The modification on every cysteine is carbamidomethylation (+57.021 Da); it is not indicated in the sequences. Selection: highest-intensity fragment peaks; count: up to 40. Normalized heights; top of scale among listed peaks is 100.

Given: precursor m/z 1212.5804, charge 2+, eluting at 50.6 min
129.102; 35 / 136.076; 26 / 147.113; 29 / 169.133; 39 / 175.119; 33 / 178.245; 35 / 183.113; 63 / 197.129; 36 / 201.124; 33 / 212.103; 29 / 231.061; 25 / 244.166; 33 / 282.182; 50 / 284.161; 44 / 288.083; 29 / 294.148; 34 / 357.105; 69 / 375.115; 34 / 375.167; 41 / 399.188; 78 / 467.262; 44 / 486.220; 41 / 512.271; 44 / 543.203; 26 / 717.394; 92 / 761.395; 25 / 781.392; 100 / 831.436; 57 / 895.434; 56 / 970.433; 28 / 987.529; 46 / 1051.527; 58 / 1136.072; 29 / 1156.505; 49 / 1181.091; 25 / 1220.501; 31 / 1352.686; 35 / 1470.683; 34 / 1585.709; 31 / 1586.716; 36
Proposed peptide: DDGSVSPVSDISTLGVNPNYLM[Oxidation]K
P(correct): 0.90
Modified residues: oxidation on M22; Formula: C103H166N26O39S; Precursor error: -2.6 ppm; Bond coverage: 9 of 22; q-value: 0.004
Peak assignments: 129.102 (y1-H2O) | 136.076 (imm Y) | 147.113 (y1) | 231.061 (b2) | 284.161 (VSP internal) | 288.083 (b3) | 294.148 (y2) | 357.105 (b4-H2O) | 375.115 (b4) | 375.167 (PNY internal) | 399.188 (PVSD internal) | 512.271 (PVSDI internal) | 543.203 (b6-H2O) | 717.394 (y6-CH4SO) | 781.392 (y6) | 831.436 (y7-CH4SO) | 895.434 (y7) | 987.529 (y9-CH4SO) | 1051.527 (y9) | 1352.686 (y12)

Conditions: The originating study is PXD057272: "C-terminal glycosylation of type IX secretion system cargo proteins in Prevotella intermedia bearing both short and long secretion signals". In terms of species, the sample is from Prevotella intermedia ATCC 25611 = DSM 20706. Sample details: strain: ATCC 25611; medium: brain-heart infusion and tryptic soy broth with hemin, vitamin K and cysteine; time: 24 h growth. Digestion enzyme: trypsin. The mass spectrometer was Orbitrap Fusion Lumos.